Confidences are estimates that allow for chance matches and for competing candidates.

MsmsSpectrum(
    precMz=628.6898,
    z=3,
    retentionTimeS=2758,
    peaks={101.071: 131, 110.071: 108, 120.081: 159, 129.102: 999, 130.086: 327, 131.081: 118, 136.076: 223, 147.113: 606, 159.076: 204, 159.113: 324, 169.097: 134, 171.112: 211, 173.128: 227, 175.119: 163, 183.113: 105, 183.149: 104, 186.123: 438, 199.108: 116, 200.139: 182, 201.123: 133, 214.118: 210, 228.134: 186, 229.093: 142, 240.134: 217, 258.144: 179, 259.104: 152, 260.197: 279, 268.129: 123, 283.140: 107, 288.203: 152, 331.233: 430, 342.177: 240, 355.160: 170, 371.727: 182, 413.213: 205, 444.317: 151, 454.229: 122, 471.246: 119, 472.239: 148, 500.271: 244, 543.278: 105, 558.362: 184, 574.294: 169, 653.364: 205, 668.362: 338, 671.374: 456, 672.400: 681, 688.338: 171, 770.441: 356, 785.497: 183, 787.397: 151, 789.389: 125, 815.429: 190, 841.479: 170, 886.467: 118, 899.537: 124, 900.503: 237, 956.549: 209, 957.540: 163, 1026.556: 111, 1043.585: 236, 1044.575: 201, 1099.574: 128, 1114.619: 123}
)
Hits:
1. IGKPTSSVASGNINNIAIK 99%
PTMs: none
Elemental formula: C81H142N24O27
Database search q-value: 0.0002
Protein match: Transcription factor (stwl, Q24156)
Species: Drosophila melanogaster
Observed mass: 1883.048 Da
Order not shown by the fragments: I1-G2, K3-S7
Assignments: 129.102 -> y1-H2O; 130.086 -> y1-NH3; 147.113 -> y1; 171.112 -> b2; 240.134 -> internal SVA-H2O; 258.144 -> internal SVA; 259.104 -> internal SGN; 260.197 -> y2; 331.233 -> y3; 342.177 -> internal NIN; 413.213 -> internal NNIA; 444.317 -> y4; 472.239 -> internal PTSSV; 543.278 -> internal PTSSVA; 558.362 -> y5; 653.364 -> b7-H2O; 671.374 -> b7; 672.400 -> y6; 770.441 -> b8; 785.497 -> y7; 841.479 -> b9; 899.537 -> y8; 956.549 -> y9; 1026.556 -> y10-NH3; 1043.585 -> y10; 1099.574 -> b12; 1114.619 -> y11

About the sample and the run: The sample comes from Drosophila melanogaster. Peptides were generated by digestion with trypsin. Instrument = Q Exactive; fragmentation = HCD.